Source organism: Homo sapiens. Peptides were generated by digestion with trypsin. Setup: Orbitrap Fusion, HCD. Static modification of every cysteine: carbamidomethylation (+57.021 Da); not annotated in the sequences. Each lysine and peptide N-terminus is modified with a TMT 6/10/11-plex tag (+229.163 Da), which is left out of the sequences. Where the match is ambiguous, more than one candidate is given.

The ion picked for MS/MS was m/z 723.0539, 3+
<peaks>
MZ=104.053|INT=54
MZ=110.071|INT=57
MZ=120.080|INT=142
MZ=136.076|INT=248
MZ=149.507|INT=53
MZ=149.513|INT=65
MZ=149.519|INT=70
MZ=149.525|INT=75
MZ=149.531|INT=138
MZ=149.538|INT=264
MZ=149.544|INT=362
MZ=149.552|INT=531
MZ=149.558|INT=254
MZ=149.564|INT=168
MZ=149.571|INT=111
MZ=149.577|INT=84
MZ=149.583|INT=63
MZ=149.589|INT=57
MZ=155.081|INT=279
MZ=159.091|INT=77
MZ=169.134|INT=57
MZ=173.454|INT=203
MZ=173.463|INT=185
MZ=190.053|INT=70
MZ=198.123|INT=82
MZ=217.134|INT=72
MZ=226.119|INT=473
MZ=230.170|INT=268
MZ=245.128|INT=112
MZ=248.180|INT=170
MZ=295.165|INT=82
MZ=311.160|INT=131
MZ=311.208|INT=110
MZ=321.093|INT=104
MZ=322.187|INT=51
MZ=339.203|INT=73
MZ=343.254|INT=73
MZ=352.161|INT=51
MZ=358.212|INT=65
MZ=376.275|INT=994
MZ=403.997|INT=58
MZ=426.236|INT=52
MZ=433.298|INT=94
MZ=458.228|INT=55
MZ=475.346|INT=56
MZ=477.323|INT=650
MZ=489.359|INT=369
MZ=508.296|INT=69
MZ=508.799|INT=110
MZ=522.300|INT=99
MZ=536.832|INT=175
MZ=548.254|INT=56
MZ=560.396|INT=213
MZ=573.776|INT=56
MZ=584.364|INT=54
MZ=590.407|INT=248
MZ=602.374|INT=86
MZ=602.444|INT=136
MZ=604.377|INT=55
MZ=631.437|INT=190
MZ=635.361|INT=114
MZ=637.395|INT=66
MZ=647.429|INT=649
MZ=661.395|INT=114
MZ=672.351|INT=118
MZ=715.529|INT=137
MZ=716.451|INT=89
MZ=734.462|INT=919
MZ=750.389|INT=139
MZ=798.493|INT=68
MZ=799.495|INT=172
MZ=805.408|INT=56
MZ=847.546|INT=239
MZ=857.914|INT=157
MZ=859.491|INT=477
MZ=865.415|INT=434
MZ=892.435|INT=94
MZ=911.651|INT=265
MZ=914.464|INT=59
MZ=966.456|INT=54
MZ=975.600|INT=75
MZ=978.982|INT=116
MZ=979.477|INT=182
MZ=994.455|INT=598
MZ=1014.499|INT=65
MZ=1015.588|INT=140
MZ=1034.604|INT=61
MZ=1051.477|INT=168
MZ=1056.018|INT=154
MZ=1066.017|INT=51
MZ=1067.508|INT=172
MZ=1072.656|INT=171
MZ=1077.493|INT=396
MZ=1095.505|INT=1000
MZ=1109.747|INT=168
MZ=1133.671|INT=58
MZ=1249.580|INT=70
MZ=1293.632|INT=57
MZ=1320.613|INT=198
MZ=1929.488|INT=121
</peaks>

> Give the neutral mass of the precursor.
2166.140 Da = 3 × (m/z − 1.00728).

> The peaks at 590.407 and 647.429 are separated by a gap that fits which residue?
The gap amounts to 57.022; the matching residue is glycine (G) at residue mass 57.021.

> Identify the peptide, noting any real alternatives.
LYEDDETPGALSGLTK
Conf.: 0.99

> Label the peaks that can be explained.
m/z 136.08: imm(Y)
m/z 155.08: internal PG
m/z 226.12: internal PGA
m/z 230.17: tag ion
m/z 339.20: internal PGAL
m/z 343.25: b1
m/z 376.28: y1
m/z 426.24: internal PGALS
m/z 477.32: y2
m/z 536.83: y9++
m/z 590.41: y3
m/z 635.36: b3
m/z 647.43: y4
m/z 716.45: y5-H2O
m/z 734.46: y5
m/z 750.39: b4
m/z 847.55: y6
m/z 865.42: b5
m/z 966.46: a6
m/z 975.60: y8
m/z 994.46: b6
m/z 1067.51: a7
m/z 1072.66: y9
m/z 1077.49: b7-H2O
m/z 1095.51: b7
m/z 1249.58: b9
m/z 1320.61: b10

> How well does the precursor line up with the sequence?
theoretical_mz=723.0560; error=-2.9 ppm.